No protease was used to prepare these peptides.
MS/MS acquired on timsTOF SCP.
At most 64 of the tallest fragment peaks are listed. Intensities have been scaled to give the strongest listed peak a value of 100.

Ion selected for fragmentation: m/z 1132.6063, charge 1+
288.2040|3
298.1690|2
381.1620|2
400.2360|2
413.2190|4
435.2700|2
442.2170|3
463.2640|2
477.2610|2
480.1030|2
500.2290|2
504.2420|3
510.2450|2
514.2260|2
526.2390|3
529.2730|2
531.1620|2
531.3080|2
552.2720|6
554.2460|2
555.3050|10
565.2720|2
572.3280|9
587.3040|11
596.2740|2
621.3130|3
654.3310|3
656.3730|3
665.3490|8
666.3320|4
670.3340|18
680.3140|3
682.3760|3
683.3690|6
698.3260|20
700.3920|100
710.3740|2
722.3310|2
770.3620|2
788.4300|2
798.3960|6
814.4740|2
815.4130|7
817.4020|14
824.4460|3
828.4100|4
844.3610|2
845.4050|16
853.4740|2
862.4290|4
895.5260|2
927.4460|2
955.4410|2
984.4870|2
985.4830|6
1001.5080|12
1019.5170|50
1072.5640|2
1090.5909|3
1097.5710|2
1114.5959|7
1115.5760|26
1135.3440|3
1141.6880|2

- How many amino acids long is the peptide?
  The peptide has 9 residues.

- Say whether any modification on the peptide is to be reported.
  No, nothing to report.

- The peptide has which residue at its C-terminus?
  L/I, leucine or isoleucine.

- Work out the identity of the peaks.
  700.3920 y5; 1115.5760 prec-NH3; 698.3260 b6; 670.3340 a6; 845.4050 b7; 817.4020 a7; 1001.5080 b8; 555.3050 y4-NH3; 572.3280 y4; 1114.5959 prec-H2O; 815.4130 y6; 798.3960 y6-NH3; 683.3690 y5-NH3; 288.2040 y2; 504.2420 internal-LFDQ; 680.3140 b6-H2O; 984.4870 b8-NH3; 435.2700 y3

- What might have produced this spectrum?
  GLFDQHFRL
Confidence: 99%

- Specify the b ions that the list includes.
  b6, b7 and b8.

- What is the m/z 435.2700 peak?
  Assignment for m/z 435.2700: y3, i.e. the last 3 residues (FRL), charge 1+.